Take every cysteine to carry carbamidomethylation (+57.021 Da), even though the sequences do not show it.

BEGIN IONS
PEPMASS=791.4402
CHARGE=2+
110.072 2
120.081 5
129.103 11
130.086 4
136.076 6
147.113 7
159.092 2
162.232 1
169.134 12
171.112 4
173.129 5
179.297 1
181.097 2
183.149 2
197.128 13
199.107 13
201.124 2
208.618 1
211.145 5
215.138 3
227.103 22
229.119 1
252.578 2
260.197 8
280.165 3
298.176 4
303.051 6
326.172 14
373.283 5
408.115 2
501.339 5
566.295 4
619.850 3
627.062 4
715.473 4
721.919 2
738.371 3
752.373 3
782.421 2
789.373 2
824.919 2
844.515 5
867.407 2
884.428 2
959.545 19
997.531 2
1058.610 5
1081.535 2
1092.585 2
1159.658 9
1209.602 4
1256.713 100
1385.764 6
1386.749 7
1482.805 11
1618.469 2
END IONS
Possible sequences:
1. VPEPTVDETIQILK	almost certain
Molecular formula: C71H120N16O24; Calculated mass: 1580.8661 Da; Mass error: -0.2 ppm; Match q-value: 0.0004; Taxon: Arabidopsis thaliana; Measured neutral mass: 1580.866 Da; Order not fixed by the main ion series: T9-I10
Fragment matches: 147.11 y1 | 260.20 y2 | 373.28 y3 | 501.34 y4 | 715.47 y6 | 844.52 y7 | 959.55 y8 | 1058.61 y9 | 1159.66 y10 | 1256.71 y11 | 1385.76 y12 | 1482.81 y13 | 197.13 b2 | 326.17 b3 | 738.37 b7 | 867.41 b8 | 1081.54 b10 | 1209.60 b11 | 129.10 y1-H2O | 130.09 y1-NH3 | 619.85 y11-H2O++ | 169.13 a2 | 298.18 a3 | 171.11 internal PT-CO | 173.13 internal TV-CO | 181.10 internal PT-H2O | 199.11 internal PT | 201.12 internal TV | 215.14 internal TI | 227.10 internal PE

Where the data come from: Species of origin: Arabidopsis thaliana. Recorded for this sample: material: seedlings; time: 14 days; extract: anti-GFP co-immunoprecipitate. The sample was digested using trypsin. Measurements were performed with Q Exactive as the instrument. These are deconvoluted peaks, so an ion of higher charge, the precursor included, can appear at its 1+ m/z.